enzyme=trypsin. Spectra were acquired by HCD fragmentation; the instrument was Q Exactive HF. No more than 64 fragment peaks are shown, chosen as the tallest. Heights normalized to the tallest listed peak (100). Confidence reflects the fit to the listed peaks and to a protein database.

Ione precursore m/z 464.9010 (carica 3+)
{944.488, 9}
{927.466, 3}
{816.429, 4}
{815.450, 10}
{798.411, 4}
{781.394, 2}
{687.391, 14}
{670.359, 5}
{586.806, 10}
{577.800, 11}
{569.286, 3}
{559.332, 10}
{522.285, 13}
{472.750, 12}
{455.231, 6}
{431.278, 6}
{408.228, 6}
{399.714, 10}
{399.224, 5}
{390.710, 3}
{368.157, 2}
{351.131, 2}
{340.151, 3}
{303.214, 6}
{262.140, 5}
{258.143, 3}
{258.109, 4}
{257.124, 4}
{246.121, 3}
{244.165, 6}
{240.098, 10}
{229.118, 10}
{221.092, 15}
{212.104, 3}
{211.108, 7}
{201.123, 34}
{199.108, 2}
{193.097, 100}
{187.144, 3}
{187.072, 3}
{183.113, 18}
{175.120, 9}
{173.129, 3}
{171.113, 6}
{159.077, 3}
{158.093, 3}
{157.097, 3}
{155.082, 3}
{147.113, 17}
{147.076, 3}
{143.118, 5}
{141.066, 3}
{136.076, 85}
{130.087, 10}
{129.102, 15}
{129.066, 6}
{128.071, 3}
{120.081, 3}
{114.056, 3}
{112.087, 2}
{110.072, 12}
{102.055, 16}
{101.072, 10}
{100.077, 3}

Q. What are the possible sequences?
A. {"GYEVEQQQQRK": 0.99}

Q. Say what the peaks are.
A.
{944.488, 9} y7
{927.466, 3} y7-NH3
{816.429, 4} unknown
{815.450, 10} y6
{798.411, 4} unknown
{781.394, 2} unknown
{687.391, 14} y5
{670.359, 5} y5-NH3
{586.806, 10} y9^2
{577.800, 11} y9-H2O^2
{569.286, 3} unknown
{559.332, 10} y4
{522.285, 13} y8^2
{472.750, 12} y7^2
{455.231, 6} unknown
{431.278, 6} y3
{408.228, 6} y6^2
{399.714, 10} y6-NH3^2
{399.224, 5} unknown
{390.710, 3} unknown
{368.157, 2} unknown
{351.131, 2} unknown
{340.151, 3} unknown
{303.214, 6} y2
{262.140, 5} unknown
{258.143, 3} unknown
{258.109, 4} internal EQ
{257.124, 4} internal QQ
{246.121, 3} unknown
{244.165, 6} unknown
{240.098, 10} internal EQ-H2O
{229.118, 10} internal EV
{221.092, 15} b2
{212.104, 3} unknown
{211.108, 7} internal EV-H2O
{201.123, 34} internal EV-CO
{199.108, 2} unknown
{193.097, 100} a2
{187.144, 3} unknown
{187.072, 3} unknown
{183.113, 18} unknown
{175.120, 9} unknown
{173.129, 3} unknown
{171.113, 6} unknown
{159.077, 3} unknown
{158.093, 3} unknown
{157.097, 3} unknown
{155.082, 3} unknown
{147.113, 17} y1
{147.076, 3} unknown
{143.118, 5} unknown
{141.066, 3} unknown
{136.076, 85} immonium Y
{130.087, 10} y1-NH3
{129.102, 15} y1-H2O
{129.066, 6} unknown
{128.071, 3} unknown
{120.081, 3} unknown
{114.056, 3} unknown
{112.087, 2} immonium R-NH3
{110.072, 12} unknown
{102.055, 16} immonium E
{101.072, 10} immonium Q
{100.077, 3} unknown

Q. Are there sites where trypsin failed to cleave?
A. Yes; the enzyme missed 1, after R10.

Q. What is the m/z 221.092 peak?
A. The signal at m/z 221.092 is annotated b2: the first 2 residues (GY), charge 1+.

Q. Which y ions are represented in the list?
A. y1, y2, y3, y4, y5, y6, y7, y8 and y9.